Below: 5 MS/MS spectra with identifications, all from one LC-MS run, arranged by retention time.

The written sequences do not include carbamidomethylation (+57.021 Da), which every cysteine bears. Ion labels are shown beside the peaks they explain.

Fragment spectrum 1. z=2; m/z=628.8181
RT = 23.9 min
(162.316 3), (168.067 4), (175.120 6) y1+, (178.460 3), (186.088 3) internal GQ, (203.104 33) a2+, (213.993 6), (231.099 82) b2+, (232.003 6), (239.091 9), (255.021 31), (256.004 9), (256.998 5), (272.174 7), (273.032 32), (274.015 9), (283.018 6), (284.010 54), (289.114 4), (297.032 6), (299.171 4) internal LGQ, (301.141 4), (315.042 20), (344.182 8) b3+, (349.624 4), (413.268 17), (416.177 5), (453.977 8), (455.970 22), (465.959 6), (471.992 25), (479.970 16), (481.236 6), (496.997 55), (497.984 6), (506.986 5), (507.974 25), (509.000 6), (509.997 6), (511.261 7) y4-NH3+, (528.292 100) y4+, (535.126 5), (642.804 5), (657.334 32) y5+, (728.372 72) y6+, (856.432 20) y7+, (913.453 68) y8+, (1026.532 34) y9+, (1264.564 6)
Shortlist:
1) TELGQAEPQQR (almost certain, 99%)
Measured neutral mass: 1255.622 Da

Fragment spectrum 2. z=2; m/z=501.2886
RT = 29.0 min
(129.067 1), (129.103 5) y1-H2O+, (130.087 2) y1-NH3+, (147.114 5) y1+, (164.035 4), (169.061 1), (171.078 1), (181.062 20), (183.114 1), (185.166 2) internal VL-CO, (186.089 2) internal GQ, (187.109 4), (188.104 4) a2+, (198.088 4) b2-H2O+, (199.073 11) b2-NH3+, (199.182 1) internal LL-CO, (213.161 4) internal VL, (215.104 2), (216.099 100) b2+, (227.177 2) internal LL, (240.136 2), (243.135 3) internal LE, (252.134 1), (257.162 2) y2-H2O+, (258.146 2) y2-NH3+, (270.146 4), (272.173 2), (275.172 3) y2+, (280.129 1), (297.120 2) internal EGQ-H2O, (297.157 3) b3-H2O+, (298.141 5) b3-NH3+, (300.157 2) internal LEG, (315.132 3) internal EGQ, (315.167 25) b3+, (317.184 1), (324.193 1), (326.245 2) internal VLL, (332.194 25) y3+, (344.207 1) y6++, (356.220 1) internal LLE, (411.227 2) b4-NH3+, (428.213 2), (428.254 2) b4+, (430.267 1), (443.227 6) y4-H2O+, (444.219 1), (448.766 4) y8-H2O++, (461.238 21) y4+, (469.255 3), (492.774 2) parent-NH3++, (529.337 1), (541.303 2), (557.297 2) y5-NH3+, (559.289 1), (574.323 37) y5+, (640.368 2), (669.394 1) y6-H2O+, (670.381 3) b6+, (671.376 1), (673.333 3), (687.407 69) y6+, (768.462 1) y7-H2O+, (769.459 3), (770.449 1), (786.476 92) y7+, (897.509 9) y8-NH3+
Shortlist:
1) SQVLLEGQK (almost certain, 99%)
Measured neutral mass: 1000.563 Da

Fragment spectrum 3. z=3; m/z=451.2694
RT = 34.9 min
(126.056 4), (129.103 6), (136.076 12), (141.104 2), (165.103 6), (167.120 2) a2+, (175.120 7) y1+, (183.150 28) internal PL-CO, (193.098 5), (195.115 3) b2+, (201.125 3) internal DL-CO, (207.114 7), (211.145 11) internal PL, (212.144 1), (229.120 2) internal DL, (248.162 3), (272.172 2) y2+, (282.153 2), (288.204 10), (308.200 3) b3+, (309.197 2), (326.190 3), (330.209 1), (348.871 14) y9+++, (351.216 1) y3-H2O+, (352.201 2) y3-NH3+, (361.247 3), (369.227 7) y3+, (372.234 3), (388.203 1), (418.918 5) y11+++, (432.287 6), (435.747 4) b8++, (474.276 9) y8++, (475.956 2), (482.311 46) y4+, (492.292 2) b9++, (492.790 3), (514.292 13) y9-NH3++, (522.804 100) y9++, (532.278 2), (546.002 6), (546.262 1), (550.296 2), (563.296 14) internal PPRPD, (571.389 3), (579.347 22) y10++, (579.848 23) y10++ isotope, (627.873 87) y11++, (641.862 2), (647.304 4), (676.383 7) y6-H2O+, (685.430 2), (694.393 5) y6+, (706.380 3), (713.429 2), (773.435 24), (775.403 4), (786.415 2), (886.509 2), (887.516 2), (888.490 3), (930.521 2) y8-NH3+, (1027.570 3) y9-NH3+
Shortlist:
1) PPLPPRPDLPPR (almost certain, 99%)
Measured neutral mass: 1350.786 Da

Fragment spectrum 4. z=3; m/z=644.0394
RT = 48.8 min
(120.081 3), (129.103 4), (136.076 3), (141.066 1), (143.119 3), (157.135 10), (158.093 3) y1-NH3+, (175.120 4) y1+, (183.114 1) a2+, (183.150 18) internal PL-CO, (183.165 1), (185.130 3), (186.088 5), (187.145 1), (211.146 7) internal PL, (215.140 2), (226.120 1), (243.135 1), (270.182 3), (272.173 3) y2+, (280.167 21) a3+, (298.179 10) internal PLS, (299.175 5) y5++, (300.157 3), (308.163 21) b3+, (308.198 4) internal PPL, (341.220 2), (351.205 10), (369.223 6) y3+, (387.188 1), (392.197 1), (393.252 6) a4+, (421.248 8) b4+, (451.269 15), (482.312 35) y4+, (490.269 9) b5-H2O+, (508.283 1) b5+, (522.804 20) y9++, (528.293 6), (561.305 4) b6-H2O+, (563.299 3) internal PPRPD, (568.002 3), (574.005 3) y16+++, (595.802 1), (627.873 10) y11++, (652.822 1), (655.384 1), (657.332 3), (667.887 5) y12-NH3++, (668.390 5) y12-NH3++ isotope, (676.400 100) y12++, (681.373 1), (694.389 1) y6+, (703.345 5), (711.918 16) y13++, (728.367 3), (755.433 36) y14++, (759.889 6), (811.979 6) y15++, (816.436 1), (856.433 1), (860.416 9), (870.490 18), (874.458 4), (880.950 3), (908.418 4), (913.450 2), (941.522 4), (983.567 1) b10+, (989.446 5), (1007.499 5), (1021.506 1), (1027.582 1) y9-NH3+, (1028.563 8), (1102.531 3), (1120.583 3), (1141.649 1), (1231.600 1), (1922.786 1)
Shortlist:
1) (pyro)-QVPLSAPPLPPRPDLPPR (almost certain, 99%)
Measured neutral mass: 1929.096 Da

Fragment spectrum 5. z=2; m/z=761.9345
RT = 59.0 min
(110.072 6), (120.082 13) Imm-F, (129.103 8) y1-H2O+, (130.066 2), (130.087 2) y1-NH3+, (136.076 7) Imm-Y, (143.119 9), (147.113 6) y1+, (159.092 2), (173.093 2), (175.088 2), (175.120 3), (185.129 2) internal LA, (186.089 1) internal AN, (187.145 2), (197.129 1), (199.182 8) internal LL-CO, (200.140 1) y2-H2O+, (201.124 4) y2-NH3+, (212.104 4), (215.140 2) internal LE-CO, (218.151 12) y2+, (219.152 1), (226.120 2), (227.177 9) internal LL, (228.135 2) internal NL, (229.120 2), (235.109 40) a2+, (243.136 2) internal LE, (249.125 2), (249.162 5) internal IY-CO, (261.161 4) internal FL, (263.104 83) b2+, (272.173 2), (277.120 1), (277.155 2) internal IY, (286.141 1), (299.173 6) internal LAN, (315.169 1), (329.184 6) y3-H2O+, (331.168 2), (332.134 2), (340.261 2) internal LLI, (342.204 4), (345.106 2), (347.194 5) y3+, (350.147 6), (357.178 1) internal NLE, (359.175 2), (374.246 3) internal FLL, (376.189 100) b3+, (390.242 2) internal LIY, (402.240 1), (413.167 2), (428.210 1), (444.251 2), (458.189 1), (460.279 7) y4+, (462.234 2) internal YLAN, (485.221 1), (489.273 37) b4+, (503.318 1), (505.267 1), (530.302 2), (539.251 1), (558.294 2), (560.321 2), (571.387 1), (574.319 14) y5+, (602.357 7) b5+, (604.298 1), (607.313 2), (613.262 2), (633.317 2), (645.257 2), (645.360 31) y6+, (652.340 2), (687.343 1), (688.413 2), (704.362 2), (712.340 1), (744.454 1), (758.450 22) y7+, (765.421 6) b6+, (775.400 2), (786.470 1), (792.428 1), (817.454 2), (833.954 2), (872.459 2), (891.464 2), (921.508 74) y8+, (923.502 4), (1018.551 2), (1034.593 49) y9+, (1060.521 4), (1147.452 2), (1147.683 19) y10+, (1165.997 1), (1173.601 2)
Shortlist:
1) DFLLIYLANLEAK (almost certain, 99%)
Measured neutral mass: 1521.854 Da

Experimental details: In terms of species, the sample is from Homo sapiens. The fragments were produced by HCD.